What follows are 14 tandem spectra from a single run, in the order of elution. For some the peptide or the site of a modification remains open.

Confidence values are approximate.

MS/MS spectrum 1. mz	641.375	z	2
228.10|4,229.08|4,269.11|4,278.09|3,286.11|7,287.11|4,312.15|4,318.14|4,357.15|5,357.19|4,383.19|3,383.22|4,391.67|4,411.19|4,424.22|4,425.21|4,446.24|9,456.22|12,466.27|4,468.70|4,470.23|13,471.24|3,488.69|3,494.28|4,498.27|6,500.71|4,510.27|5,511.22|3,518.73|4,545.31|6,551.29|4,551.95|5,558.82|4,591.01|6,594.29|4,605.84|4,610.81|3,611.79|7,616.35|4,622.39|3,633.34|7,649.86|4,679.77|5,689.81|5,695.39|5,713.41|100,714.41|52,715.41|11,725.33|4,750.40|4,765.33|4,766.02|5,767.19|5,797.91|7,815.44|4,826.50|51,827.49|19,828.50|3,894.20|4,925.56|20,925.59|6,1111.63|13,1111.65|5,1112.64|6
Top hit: AVGEVLPAVK[GG]GK, probability 55%; alternatively AVGEVLPAVKGK[GG], probability 40%
Peak annotations (top candidate): 228.10 -> b3; 357.15 -> b4; 446.24 -> y3; 456.22 -> b5; 545.31 -> y4; 551.29 -> b6-H2O; 605.84 -> y11++; 616.35 -> y5; 695.39 -> y6-H2O; 713.41 -> y6; 714.41 -> y6 iso1; 826.50 -> y7; 827.49 -> y7 iso1; 925.56 -> y8; 1111.63 -> y10

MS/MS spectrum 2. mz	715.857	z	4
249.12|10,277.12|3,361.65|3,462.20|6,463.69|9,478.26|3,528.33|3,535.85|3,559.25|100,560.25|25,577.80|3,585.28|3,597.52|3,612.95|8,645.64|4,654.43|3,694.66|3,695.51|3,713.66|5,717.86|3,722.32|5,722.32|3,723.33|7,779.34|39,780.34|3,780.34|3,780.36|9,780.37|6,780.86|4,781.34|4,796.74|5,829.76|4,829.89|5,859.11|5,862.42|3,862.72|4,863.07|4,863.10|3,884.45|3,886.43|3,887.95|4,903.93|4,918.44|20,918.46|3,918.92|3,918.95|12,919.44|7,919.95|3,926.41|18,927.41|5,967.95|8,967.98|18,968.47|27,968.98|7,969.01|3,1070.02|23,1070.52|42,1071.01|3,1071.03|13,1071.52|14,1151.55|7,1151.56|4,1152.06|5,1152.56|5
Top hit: YIGSM[Oxidation]VGDVHRTLLYGGVFGYPADTR, probability 90%
Peak annotations: 249.12 -> a2; 277.12 -> b2; 462.20 -> y4; 463.69 -> y8++; 559.25 -> y5; 560.25 -> y5 iso1; 722.32 -> y6; 723.33 -> b13++; 779.34 -> y7; 780.34 -> y7 iso1; 918.44 -> b17++; 926.41 -> y8; 927.41 -> y8 iso1; 968.47 -> b18++; 1070.52 -> b20++; 1151.55 -> b21++

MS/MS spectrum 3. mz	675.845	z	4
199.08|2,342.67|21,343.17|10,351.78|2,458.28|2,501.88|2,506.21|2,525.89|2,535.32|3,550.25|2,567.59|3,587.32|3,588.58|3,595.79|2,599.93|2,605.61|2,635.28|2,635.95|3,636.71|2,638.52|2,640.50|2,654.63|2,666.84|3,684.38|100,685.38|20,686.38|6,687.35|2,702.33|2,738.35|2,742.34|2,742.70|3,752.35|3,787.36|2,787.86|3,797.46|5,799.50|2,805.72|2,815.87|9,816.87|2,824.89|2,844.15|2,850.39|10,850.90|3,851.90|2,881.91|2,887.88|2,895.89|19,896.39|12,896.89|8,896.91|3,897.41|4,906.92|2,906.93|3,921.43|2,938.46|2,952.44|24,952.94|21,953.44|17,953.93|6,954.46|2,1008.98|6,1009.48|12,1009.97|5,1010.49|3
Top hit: ASEVFHGRMAM[Oxidation]LGVAGC[Carbamidomethyl]LIPELLGR, probability 45%; alternatively ASEVFHGRM[Oxidation]AMLGVAGC[Carbamidomethyl]LIPELLGR, probability 40%
Peak annotations (top candidate): 342.67 -> y6++; 587.32 -> y5; 684.38 -> y6; 685.38 -> y6 iso1; 702.33 -> b13++; 787.36 -> b15++; 797.46 -> y7; 815.87 -> b16++; 895.89 -> b17++; 952.44 -> b18++; 1009.48 -> b19++

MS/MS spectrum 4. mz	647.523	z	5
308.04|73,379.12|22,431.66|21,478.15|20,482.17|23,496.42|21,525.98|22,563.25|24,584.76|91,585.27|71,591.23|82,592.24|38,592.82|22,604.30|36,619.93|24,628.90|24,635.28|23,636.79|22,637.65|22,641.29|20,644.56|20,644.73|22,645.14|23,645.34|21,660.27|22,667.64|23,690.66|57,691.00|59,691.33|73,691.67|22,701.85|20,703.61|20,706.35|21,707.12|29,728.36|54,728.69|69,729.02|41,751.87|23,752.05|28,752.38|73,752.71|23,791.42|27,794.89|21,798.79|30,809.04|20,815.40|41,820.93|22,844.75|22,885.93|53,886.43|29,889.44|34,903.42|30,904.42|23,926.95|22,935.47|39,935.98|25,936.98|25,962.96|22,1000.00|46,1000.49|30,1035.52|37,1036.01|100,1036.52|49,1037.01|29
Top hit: AVC[Carbamidomethyl]M[Oxidation]ISNSTAIAEVFARIDHKFDLMYSK, probability 90%
Peak annotations: 379.12 -> y3-H2O or y6++; 478.15 -> b4; 591.23 -> b5; 592.24 -> b5 iso1; 641.29 -> y5; 660.27 -> b6-H2O; 691.00 -> y17+++; 728.69 -> y18+++; 752.38 -> y19+++; 885.93 -> y14++; 903.42 -> y7; 935.47 -> y15++; 1000.00 -> y16++; 1036.01 -> y17++

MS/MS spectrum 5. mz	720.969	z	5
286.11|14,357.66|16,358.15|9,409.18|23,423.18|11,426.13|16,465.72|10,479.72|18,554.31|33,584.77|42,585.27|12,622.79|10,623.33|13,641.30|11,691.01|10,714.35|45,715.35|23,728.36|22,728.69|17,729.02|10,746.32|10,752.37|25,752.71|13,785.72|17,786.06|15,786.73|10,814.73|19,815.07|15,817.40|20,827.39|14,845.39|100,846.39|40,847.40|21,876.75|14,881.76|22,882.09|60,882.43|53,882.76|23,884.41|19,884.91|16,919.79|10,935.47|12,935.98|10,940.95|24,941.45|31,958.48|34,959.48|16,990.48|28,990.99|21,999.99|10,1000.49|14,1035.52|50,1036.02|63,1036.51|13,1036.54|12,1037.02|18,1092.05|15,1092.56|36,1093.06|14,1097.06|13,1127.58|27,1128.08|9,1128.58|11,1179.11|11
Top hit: VQRAVC[Carbamidomethyl]MISNSTAIAEVFARIDHKFDLMYSK, probability 90%
Peak annotations: 357.66 -> b6++; 423.18 -> b7++; 479.72 -> b8++; 554.31 -> b5; 584.77 -> y9++; 623.33 -> y5-H2O; 641.30 -> y5; 714.35 -> b6; 715.35 -> b6 iso1; 827.39 -> b7-H2O; 845.39 -> b7; 846.39 -> b7 iso1; 882.09 -> y23+++; 935.47 -> y15++; 941.45 -> b8-NH3; 958.48 -> b8; 959.48 -> b8 iso1; 1000.49 -> y16++; 1036.02 -> y17++; 1092.56 -> y18++; 1127.58 -> y19++

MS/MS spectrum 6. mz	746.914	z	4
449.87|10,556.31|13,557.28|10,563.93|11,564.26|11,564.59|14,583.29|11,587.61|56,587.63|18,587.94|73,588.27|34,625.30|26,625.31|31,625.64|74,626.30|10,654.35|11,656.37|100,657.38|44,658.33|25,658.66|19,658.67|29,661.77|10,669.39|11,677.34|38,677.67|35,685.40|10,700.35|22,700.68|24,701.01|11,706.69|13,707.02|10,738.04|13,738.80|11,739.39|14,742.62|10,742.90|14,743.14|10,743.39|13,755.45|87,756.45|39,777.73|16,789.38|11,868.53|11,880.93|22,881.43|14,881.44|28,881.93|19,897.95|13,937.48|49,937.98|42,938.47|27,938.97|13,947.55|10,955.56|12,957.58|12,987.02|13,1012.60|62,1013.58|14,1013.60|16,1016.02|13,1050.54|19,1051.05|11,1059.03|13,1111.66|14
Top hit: M[Oxidation]RVSEVFHARLSM[Oxidation]LAIVGSIVPELLGK, probability 90%
Peak annotations: 587.94 -> b15+++; 625.64 -> b16+++; 656.37 -> y6; 657.38 -> y6 iso1; 677.67 -> b18+++; 700.35 -> b6-H2O; 742.62 -> parent-H2O++++; 755.45 -> y7; 756.45 -> y7 iso1; 868.53 -> y8; 880.93 -> b15++; 937.48 -> b16++; 955.56 -> y9; 987.02 -> b17++; 1012.60 -> y10; 1013.58 -> y10 iso1; 1059.03 -> b19++; 1111.66 -> y11

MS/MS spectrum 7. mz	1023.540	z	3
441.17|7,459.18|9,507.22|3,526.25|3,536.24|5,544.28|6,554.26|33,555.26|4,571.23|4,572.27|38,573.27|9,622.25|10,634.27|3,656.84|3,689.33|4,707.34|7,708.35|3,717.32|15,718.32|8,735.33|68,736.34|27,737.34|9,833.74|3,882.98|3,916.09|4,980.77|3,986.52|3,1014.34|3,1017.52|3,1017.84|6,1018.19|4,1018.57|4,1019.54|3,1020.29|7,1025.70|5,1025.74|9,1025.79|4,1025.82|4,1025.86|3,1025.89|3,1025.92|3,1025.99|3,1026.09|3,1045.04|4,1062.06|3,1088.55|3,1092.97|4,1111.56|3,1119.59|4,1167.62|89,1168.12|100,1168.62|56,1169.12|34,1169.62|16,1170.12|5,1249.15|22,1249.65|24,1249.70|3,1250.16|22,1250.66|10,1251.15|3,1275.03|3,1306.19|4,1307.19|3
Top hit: ELDTLYPGGPFDPLGLANDPDALAELKVK, probability 90%
Peak annotations: 441.17 -> b4-H2O; 459.18 -> b4; 554.26 -> b5-H2O; 555.26 -> b5-H2O iso1; 572.27 -> b5; 573.27 -> b5 iso1; 717.32 -> b6-H2O; 718.32 -> b6-H2O iso1; 735.33 -> b6; 736.34 -> b6 iso1; 986.52 -> y9; 1062.06 -> y20++; 1168.12 -> y23++; 1249.15 -> y24++

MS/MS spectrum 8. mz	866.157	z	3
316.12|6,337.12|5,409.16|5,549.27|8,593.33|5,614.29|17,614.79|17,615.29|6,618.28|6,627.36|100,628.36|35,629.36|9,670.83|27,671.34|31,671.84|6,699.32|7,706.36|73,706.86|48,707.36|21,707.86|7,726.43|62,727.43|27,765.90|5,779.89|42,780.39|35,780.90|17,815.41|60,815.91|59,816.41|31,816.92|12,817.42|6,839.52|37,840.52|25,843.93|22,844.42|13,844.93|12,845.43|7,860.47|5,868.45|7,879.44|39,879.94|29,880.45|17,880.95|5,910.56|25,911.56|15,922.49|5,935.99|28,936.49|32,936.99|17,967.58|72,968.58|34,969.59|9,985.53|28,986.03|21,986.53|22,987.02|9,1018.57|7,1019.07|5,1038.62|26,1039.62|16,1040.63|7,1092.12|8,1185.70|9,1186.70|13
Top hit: VSEVFHGRLAMLAFAGALVPELLR, probability 99%
Peak annotations: 316.12 -> b3; 549.27 -> b10++; 593.33 -> y11++; 614.29 -> b11++; 627.36 -> y5; 628.36 -> y5 iso1; 670.83 -> b12++; 699.32 -> b6; 706.36 -> b13++; 726.43 -> y6; 727.43 -> y6 iso1; 779.89 -> b14++; 815.41 -> b15++; 839.52 -> y7; 840.52 -> y7 iso1; 843.93 -> b16++; 860.47 -> parent-H2O+++; 879.44 -> b17++; 910.56 -> y8; 911.56 -> y8 iso1; 936.49 -> b18++; 967.58 -> y9; 968.58 -> y9 iso1; 985.53 -> b19++; 1018.57 -> y19++; 1038.62 -> y10; 1039.62 -> y10 iso1; 1092.12 -> y20++; 1185.70 -> y11

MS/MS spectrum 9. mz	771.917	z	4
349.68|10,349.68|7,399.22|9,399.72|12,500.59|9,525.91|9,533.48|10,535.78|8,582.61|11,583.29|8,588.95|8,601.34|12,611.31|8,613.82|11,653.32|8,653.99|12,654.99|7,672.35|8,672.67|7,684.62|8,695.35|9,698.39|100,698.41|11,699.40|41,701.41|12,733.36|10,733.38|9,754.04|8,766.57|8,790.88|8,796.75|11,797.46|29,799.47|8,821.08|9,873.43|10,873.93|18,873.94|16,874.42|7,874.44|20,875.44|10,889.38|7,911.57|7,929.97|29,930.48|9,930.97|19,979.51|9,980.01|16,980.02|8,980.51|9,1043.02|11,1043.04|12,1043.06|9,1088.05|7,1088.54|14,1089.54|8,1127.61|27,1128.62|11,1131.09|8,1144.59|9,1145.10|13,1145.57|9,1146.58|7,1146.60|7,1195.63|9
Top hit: YRQGEIINGRWAMLGIVGC[Carbamidomethyl]IVPELLAR, probability 90%
Peak annotations: 349.68 -> y6++; 399.22 -> y7++; 535.78 -> y9++; 583.29 -> y5-H2O; 601.34 -> y5; 613.82 -> y11++; 698.39 -> y6; 797.46 -> y7; 821.08 -> y15++; 873.43 -> b15++; 929.97 -> b16++; 980.01 -> b17++; 1088.54 -> b19++; 1127.61 -> y10; 1128.62 -> y10 iso1; 1144.59 -> b20++

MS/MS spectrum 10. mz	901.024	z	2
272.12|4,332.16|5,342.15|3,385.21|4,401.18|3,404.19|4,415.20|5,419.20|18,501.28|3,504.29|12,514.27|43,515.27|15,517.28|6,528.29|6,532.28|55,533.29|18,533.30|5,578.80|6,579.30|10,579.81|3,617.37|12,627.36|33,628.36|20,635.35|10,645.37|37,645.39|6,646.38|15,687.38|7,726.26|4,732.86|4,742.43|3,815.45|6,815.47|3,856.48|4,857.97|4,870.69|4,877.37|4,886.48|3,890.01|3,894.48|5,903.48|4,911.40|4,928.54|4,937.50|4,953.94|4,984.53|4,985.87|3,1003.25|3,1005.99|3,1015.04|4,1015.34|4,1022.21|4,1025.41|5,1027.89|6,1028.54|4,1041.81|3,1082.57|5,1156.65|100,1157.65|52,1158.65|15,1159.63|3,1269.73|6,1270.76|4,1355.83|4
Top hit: TVAFLIPMIQGILTQR, probability 99%
Peak annotations: 272.12 -> b3; 401.18 -> b4-H2O; 404.19 -> y3; 419.20 -> b4; 504.29 -> a5; 514.27 -> b5-H2O; 515.27 -> b5-H2O iso1; 517.28 -> y4; 532.28 -> b5; 533.29 -> b5 iso1; 579.30 -> y10++; 617.37 -> a6; 627.36 -> b6-H2O; 635.35 -> y11++; 645.37 -> b6; 687.38 -> y6; 742.43 -> b7; 815.45 -> y7; 928.54 -> y8; 1156.65 -> y10; 1157.65 -> y10 iso1; 1269.73 -> y11; 1270.76 -> y11 iso1

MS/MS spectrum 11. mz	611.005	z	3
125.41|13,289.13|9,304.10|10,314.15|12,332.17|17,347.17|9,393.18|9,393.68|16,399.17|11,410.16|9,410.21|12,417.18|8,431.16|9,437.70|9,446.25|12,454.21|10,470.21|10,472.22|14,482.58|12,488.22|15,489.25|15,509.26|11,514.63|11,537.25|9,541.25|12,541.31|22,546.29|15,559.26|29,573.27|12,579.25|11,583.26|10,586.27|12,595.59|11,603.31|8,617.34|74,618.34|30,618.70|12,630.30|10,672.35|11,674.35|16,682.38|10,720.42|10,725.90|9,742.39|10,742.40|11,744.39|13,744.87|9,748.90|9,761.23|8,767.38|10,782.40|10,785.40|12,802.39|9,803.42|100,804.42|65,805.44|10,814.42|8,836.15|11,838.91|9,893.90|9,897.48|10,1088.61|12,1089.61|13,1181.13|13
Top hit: AAMATLAIATLWATLQGK, probability 99%
Peak annotations: 314.15 -> y3-H2O; 332.17 -> y3; 446.25 -> b5; 509.26 -> y9++; 541.31 -> b6-H2O; 546.29 -> y5; 559.26 -> b6; 617.34 -> y6; 618.34 -> y6 iso1; 630.30 -> b7; 744.39 -> y14++; 785.40 -> y7-H2O; 803.42 -> y7; 804.42 -> y7 iso1; 814.42 -> b9 or b16++; 897.48 -> b10-H2O; 1088.61 -> y10

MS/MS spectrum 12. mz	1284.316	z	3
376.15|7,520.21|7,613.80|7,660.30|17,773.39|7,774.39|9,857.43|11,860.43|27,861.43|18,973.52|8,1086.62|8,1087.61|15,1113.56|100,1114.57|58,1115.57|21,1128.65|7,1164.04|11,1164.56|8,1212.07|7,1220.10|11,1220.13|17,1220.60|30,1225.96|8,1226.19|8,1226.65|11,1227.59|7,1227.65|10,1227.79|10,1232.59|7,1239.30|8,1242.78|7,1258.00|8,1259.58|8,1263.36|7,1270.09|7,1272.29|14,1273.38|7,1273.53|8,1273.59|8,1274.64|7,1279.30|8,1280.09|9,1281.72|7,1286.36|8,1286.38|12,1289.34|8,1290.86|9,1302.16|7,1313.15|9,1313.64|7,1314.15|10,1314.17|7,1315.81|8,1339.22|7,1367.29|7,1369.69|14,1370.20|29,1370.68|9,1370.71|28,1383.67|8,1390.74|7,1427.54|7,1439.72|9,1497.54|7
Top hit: NIYELNILLSSDSSNAFSASQAIWLPGWLNGINDK, probability 90%
Peak annotations: 376.15 -> y3; 520.21 -> b4; 613.80 -> y11++; 660.30 -> y6; 773.39 -> y7; 860.43 -> b7; 861.43 -> b7 iso1; 973.52 -> b8; 1086.62 -> b9; 1113.56 -> y10; 1114.57 -> y10 iso1; 1164.04 -> b22++; 1220.60 -> b23++; 1226.65 -> y11; 1227.59 -> y11 iso1; 1242.78 -> b11-H2O; 1313.15 -> b24++; 1369.69 -> b25++; 1439.72 -> y27++

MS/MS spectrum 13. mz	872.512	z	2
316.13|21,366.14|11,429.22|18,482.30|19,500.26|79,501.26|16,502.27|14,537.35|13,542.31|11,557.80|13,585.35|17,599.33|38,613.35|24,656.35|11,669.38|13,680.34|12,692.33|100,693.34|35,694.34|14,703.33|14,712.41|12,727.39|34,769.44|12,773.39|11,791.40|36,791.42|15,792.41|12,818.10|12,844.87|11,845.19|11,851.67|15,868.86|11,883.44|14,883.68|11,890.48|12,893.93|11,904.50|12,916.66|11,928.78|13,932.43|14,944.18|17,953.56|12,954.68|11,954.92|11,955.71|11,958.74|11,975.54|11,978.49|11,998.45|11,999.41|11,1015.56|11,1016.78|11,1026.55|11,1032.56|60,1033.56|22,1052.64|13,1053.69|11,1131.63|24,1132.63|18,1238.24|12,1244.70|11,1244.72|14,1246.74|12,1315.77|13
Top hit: LAMLAIVGALVPDYLGK, probability 99%
Peak annotations: 316.13 -> b3; 429.22 -> b4; 482.30 -> b5-H2O; 500.26 -> b5; 501.26 -> b5 iso1; 585.35 -> a6; 613.35 -> b6; 692.33 -> y6; 693.34 -> y6 iso1; 712.41 -> b7; 769.44 -> b8; 773.39 -> y7-H2O; 791.40 -> y7; 904.50 -> y8; 953.56 -> b10; 975.54 -> y9; 1015.56 -> y10-NH3; 1032.56 -> y10; 1033.56 -> y10 iso1; 1052.64 -> b11; 1053.69 -> b11 iso1; 1131.63 -> y11; 1132.63 -> y11 iso1; 1244.72 -> y12; 1246.74 -> b13-H2O; 1315.77 -> y13

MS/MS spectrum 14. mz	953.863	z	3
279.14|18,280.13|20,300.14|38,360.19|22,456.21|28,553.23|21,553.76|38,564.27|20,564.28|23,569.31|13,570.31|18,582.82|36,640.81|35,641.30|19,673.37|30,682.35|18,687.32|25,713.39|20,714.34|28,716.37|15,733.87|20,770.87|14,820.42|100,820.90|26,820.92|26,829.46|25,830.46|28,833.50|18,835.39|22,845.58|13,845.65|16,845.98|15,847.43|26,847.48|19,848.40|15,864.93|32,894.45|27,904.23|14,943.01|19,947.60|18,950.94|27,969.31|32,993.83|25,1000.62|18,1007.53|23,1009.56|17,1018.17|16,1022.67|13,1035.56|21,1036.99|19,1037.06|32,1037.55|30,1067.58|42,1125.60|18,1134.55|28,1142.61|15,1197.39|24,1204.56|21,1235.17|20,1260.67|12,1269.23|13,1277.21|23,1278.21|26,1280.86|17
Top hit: IWLAC[Carbamidomethyl]RFWFFLVFLIGILDGIFL, probability 99%
Peak annotations: 279.14 -> y2; 300.14 -> b2; 564.28 -> y5; 640.81 -> b9++; 714.34 -> b10++; 770.87 -> b11++; 820.42 -> b12++; 829.46 -> y8-H2O; 847.43 -> y8; 894.45 -> b13++; 947.60 -> b7; 950.94 -> b14++; 1007.53 -> b15++; 1035.56 -> b16++; 1197.39 -> b19-H2O++; 1235.17 -> b20++; 1280.86 -> y21++

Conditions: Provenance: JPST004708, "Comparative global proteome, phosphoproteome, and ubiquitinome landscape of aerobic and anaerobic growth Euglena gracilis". In terms of species, the sample is from Euglena gracilis. Conditions of this sample: strain: NIES-48; material: cells; treatment: aerobic; medium: nitrogen-free modified Cramer-Myers medium pH 3.5; extract: K-epsilon-GG ubiquitin remnant peptide enrichment; method: timsTOF HT, 60 min gradient, DDA. Protease used: trypsin. Fragment tolerance: 0.5 m/z.